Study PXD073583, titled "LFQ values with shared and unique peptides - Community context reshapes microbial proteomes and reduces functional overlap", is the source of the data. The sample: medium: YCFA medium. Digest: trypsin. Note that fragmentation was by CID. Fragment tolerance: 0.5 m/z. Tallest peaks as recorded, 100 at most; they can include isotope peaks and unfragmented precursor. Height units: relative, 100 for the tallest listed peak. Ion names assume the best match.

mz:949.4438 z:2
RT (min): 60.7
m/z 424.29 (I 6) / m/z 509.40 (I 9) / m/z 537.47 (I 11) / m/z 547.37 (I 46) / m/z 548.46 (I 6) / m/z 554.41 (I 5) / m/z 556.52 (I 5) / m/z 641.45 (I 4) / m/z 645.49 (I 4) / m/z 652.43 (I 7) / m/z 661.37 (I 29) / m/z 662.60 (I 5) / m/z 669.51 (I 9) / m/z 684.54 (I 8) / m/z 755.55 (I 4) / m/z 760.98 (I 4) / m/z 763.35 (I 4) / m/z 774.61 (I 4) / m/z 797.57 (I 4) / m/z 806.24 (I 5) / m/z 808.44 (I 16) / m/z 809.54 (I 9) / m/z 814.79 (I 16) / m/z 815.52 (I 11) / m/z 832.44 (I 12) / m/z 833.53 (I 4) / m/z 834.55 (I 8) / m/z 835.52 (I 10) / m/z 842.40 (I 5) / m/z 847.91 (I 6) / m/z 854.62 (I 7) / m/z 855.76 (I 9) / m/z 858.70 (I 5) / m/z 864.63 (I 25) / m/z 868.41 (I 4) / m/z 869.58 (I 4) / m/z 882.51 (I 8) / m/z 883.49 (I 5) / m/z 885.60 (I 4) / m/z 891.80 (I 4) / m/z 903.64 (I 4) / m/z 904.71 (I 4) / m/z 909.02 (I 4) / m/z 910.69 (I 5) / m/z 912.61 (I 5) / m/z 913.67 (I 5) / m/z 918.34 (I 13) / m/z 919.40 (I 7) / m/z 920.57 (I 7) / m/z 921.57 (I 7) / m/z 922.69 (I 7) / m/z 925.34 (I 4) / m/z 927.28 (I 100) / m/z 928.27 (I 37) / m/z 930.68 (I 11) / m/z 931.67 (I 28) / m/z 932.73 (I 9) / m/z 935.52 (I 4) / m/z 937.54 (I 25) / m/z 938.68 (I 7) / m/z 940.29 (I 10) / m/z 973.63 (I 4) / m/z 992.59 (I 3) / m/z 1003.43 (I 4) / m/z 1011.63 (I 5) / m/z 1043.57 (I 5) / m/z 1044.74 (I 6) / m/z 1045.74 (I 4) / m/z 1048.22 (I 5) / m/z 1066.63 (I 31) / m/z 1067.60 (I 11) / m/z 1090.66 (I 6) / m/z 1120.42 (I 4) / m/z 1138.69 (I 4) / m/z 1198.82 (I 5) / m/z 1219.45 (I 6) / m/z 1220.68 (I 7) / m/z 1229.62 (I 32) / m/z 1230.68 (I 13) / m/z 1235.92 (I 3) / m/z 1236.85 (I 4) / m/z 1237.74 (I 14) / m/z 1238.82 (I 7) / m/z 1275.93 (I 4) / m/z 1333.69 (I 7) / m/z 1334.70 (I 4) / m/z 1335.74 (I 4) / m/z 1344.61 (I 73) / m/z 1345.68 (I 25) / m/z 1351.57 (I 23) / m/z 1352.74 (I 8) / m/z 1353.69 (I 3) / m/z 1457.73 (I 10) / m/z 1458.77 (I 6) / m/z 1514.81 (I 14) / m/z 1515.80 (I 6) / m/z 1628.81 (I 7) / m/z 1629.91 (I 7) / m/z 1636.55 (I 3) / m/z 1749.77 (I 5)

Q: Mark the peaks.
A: 547.37 -> y5; 661.37 -> y6 +N; 808.44 -> y7 +F; 937.54 -> y8 +E; 1066.63 -> y9 +E; 1229.62 -> y10 +Y; 1344.61 -> y11 +D; 1457.73 -> y12 +I; 1514.81 -> y13 +G; 1628.81 -> y14 +N; 814.79 -> y14++; 864.63 -> y15++ +V; 554.41 -> b6; 669.51 -> b7 +D; 832.44 -> b8 +Y; 1090.66 -> b10 +EE; 1237.74 -> b11 +F; 1351.57 -> b12 +N; 424.29 -> b5-NH3; 537.47 -> b6-NH3; 652.43 -> b7-NH3; 1220.68 -> b11-NH3; 1333.69 -> b12-H2O; 641.45 -> a7; 940.29 -> p-H2O++; 548.46 -> y5 isotope; 809.54 -> y7 isotope; 833.53 -> b8 isotope; 938.68 -> y8 isotope; 1067.60 -> y9 isotope; 1230.68 -> y10 isotope; 1238.82 -> b11 isotope; 1345.68 -> y11 isotope; 1352.74 -> b12 isotope; 1458.77 -> y12 isotope; 1515.80 -> y13 isotope; 1629.91 -> y14 isotope

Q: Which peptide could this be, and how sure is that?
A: GIVNGIDYEEFNPSTDK
Confidence: very high

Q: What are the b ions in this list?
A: b6, b7, b8, b10, b11 and b12.